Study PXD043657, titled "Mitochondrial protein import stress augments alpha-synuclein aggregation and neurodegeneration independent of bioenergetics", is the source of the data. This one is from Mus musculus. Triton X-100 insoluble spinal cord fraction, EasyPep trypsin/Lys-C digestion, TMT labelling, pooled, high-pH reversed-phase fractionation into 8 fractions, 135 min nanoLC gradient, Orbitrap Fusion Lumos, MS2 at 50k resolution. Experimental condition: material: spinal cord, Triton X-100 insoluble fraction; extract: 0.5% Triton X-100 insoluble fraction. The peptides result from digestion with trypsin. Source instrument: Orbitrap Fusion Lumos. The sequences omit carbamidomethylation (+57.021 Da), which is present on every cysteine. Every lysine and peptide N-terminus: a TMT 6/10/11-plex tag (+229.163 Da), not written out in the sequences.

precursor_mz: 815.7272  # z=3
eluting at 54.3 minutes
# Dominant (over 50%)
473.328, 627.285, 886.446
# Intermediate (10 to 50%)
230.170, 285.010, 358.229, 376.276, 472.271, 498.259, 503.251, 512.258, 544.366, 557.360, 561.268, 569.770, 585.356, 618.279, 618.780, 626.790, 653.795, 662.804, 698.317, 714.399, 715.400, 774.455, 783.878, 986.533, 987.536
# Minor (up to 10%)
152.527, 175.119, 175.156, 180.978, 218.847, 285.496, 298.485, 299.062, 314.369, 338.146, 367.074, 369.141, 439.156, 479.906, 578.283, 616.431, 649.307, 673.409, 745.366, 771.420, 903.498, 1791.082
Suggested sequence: QNLEGDHN[+0.9840]DAAM[+15.9949]ETEAPK, 99%
Mods: deamidation on N8 and oxidation on M12
Precursor error: +2.7 ppm
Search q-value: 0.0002
From protein: Heat shock 70 kDa protein 4L (Hspa4l, P48722)
Protein positions: 501-518
Stretches of unproven order: none
Labelled peaks:
m/z 473.328: y2
m/z 886.446: b6
m/z 627.285: b9 2+
m/z 230.170: intact tag
m/z 569.770: b8 2+
m/z 662.804: b10 2+
m/z 544.366: y3
m/z 376.276: y1
m/z 585.356: b3
m/z 472.271: b2
m/z 358.229: b1
m/z 774.455: y5
m/z 714.399: b4
m/z 557.360: a3
m/z 653.795: b10-H2O 2+
m/z 512.258: b7 2+
m/z 698.317: b11 2+
m/z 987.536: y7-CH4SO M+1
m/z 618.279: b9-H2O 2+
m/z 503.251: b7-H2O 2+
m/z 986.533: y7-CH4SO
m/z 903.498: y6
m/z 673.409: y4
m/z 771.420: b5
m/z 439.156: internal-EGDH